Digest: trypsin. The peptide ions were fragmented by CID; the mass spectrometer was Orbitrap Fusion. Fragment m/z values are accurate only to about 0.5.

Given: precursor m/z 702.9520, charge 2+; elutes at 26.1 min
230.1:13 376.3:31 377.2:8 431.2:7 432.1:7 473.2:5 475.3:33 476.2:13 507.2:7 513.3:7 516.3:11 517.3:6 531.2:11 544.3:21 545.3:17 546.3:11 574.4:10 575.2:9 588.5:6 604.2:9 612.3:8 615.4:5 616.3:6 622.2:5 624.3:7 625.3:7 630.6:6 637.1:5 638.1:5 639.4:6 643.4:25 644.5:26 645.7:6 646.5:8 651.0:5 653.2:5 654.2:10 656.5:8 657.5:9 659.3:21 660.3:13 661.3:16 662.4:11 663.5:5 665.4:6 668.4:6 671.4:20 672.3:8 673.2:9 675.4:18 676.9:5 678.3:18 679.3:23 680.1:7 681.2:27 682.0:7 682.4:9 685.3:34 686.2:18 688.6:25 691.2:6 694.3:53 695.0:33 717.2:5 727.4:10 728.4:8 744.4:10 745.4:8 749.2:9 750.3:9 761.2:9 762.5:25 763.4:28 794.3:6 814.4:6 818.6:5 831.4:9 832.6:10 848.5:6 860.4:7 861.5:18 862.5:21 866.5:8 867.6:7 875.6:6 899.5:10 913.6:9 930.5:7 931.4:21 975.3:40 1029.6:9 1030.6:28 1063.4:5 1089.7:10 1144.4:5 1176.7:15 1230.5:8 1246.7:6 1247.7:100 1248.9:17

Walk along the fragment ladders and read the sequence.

The precursor, m/z 702.9520 with charge state 2+, has neutral mass 1403.889 Da.

y series, C-terminal residue first, counted from water plus a proton (19.018):
y1 376.3: +357.3 = K(+229.16)
y2 475.3: +99.0 = V
y3 574.4: +99.1 = V
y4 661.3: +86.9 = S
y5 762.5: +101.2 = T
y6 861.5: +99.0 = V
From the final y ion to the whole peptide (MH+): 543.4 = a gap that fits Q + W, after taking off the terminal +229.16 (order open)

b series | from N-terminus | start H+ (1.007):
b2 431.2: +430.2 = a gap that fits N + S, after taking off the terminal +229.16 (order open)
b3 544.3: +113.1 = L/I
b4 643.4: +99.1 = V
b5 744.4: +101.0 = T
b6 831.4: +87.0 = S
b7 930.5: +99.1 = V
b8 1029.6: +99.1 = V
Whole peptide (MH+, less water) minus the last b ion: 357.3 = K(+229.16)

Reading, N- to C-terminus: <gap 430.2>LVTSVVK[+229.1629] (unresolved stretches are given as masses). Read L as L or I.

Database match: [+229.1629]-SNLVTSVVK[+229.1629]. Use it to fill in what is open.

430.2: [+229.1629]-SN, 430.238 by calculation
Calculated mass 1403.875 Da; observed 1403.889 Da.

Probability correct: 0.99
Matched peaks: 376.3 (y1), 377.2 (y1 isotope), 431.2 (b2), 475.3 (y2), 476.2 (y2 isotope), 516.3 (a3), 544.3 (b3), 574.4 (y3), 615.4 (a4), 643.4 (b4), 661.3 (y4), 694.3 (precursor-H2O 2+), 727.4 (b5-NH3), 744.4 (b5), 762.5 (y5), 814.4 (b6-NH3), 831.4 (b6), 861.5 (y6), 913.6 (b7-NH3), 930.5 (b7), 1029.6 (b8)